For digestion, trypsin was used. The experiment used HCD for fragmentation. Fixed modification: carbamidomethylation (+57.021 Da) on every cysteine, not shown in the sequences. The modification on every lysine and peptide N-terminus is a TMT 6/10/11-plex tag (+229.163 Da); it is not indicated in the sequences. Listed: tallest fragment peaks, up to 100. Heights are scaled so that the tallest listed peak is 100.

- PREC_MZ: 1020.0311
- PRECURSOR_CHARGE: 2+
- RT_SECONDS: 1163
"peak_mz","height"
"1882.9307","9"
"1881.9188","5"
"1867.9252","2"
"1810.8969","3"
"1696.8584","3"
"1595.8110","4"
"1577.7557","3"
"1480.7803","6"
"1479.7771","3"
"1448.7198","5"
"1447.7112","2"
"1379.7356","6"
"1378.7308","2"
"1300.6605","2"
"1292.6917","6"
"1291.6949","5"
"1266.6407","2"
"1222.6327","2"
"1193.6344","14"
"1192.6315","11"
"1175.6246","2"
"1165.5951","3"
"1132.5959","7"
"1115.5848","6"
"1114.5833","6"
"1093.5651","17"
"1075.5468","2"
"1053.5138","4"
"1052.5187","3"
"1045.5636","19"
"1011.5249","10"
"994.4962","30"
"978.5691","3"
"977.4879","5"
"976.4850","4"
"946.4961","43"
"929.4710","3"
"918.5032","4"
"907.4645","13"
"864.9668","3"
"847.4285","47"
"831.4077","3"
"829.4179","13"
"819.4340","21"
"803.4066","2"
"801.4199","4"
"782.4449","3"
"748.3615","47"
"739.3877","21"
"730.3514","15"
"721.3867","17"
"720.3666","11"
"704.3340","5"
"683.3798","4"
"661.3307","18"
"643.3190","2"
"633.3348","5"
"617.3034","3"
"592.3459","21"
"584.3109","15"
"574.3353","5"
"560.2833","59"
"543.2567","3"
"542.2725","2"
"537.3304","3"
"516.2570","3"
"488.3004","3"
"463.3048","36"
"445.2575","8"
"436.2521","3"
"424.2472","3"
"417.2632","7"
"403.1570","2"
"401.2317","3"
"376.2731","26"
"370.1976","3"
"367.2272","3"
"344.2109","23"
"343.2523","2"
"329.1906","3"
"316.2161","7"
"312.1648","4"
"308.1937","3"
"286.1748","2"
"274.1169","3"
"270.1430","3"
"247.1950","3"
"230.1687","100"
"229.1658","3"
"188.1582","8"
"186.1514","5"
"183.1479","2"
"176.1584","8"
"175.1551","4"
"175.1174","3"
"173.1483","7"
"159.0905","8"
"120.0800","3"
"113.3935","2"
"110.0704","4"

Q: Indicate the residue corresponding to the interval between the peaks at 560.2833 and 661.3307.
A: It works out to 101.0474, which fits threonine (T) (residue mass 101.0477).

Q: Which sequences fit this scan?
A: NTDTSVVVSWEESK, 99%

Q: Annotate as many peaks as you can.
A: 376.27 [y1]; 463.30 [y2]; 592.35 [y3]; 721.39 [y4]; 907.46 [y5]; 994.50 [y6]; 1093.57 [y7]; 1192.63 [y8]; 1291.69 [y9]; 1378.73 [y10]; 1479.78 [y11]; 344.21 [b1]; 445.26 [b2]; 560.28 [b3]; 661.33 [b4]; 748.36 [b5]; 847.43 [b6]; 946.50 [b7]; 1045.56 [b8]; 1132.60 [b9]; 1447.71 [b11]; 574.34 [y3-H2O]; 976.49 [y6-H2O]; 1075.55 [y7-H2O]; 542.27 [b3-H2O]; 543.26 [b3-NH3]; 643.32 [b4-H2O]; 730.35 [b5-H2O]; 829.42 [b6-H2O]; 929.47 [b7-NH3]; 1114.58 [b9-H2O]; 1300.66 [b10-H2O]; 316.22 [a1]; 417.26 [a2]; 633.33 [a4]; 720.37 [a5]; 819.43 [a6]; 918.50 [a7]; 1011.52 [parent-NH3 2+]; 274.12 [internal-SW]; 286.17 [internal-SVV]; 403.16 [internal-SWE]; 159.09 [immonium W]; 230.17 [cleaved tag]; 977.49 [y6-H2O iso1]; 1115.58 [b9-H2O iso1]; 1193.63 [y8 iso1]; 1292.69 [y9 iso1]

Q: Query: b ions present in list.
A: b1, b2, b3, b4, b5, b6, b7, b8, b9 and b11.

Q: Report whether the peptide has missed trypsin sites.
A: None present.

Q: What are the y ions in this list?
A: y1, y2, y3, y4, y5, y6, y7, y8, y9, y10 and y11.